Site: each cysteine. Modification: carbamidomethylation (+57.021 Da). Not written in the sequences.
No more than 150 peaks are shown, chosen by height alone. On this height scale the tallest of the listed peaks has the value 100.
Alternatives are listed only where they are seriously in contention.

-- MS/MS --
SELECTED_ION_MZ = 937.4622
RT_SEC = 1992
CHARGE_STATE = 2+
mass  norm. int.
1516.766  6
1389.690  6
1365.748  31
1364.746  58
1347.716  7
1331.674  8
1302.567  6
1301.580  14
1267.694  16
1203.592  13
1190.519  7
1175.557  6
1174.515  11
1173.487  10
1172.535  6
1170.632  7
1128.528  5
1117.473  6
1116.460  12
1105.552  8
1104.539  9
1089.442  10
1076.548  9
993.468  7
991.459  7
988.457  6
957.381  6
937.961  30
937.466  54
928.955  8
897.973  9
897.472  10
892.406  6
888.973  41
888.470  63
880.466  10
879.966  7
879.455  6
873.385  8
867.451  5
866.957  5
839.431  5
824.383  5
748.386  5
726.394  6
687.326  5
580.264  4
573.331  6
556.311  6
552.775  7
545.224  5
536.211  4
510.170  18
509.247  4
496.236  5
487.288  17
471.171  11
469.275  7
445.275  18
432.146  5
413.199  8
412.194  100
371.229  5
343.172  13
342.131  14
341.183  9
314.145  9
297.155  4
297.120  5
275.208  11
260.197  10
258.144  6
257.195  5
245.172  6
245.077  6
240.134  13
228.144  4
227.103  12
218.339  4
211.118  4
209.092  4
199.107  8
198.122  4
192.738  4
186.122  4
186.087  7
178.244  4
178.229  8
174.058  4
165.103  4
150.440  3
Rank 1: ARDS(ph)PPPSSNIVQGQIK, high
Modified residues: phosphorylation on S4
Calculated monoisotopic mass: 1872.9095 Da
Precursor mass error: +0.2 ppm
Matched intensity: 54%
Cleavages seen: 9 of 16
Organism: Mus musculus
Precursor neutral mass: 1872.910 Da
Order not fixed by the main ion series: A1-R2, P7-N10, I11-V12, G14-Q15, I16-K17
Fragment annotation: 260.197 -> y(2), 445.275 -> y(4), 573.331 -> y(5), 1170.632 -> y(11), 1267.694 -> y(12), 1364.746 -> y(13), 228.144 -> b(2), 343.172 -> b(3), 510.170 -> b(4), 1089.442 -> b(10), 545.224 -> b(10)++, 1301.580 -> b(12), 371.229 -> y(3)-NH3, 556.311 -> y(5)-NH3, 1347.716 -> y(13)-NH3, 211.118 -> b(2)-NH3, 412.194 -> b(4)-H3PO4, 509.247 -> b(5)-H3PO4, 957.381 -> b(9)-H2O, 991.459 -> b(10)-H3PO4, 496.236 -> b(10)-H3PO4++, 536.211 -> b(10)-H2O++, 1104.539 -> b(11)-H3PO4, 552.775 -> b(11)-H3PO4++, 1203.592 -> b(12)-H3PO4, 1331.674 -> b(13)-H3PO4, 1516.766 -> b(15)-H3PO4, 888.470 -> precursor-H3PO4++, 928.955 -> precursor-NH3++, 186.087 -> internal-QG, 314.145 -> internal-QGQ, 413.199 -> b(4)-H3PO4 isotope, 888.973 -> precursor-H3PO4++ isotope, 1365.748 -> y(13) isotope

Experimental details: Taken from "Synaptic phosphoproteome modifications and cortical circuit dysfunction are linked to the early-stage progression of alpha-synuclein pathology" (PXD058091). The sample material stems from Mus musculus. Conditions of this sample: strain: C57; material: sensorimotor cortex homogenate; treatment: alpha-synuclein preformed fibrils; time: 3 months post-injection; extract: phosphopeptide enrichment (PolyMAC). Proteins were subjected to digestion with trypsin. Run on Orbitrap Fusion Lumos, fragmented with HCD.